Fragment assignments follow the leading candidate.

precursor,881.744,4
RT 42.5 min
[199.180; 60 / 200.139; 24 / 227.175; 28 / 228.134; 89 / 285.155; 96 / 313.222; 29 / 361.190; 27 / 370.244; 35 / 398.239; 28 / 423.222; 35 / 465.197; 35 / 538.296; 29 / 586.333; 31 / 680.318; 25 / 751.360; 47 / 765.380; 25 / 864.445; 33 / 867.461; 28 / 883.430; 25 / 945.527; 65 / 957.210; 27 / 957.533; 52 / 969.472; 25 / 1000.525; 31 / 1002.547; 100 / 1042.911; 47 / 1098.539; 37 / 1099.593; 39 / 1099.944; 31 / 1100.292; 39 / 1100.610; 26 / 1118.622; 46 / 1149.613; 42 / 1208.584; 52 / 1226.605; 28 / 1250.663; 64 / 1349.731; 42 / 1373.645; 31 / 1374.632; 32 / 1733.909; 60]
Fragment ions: -
Top candidate: unknown

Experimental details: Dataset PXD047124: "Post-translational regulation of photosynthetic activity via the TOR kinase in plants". Source species: Nicotiana benthamiana. Cleaved with trypsin. Setup: Q Exactive, HCD.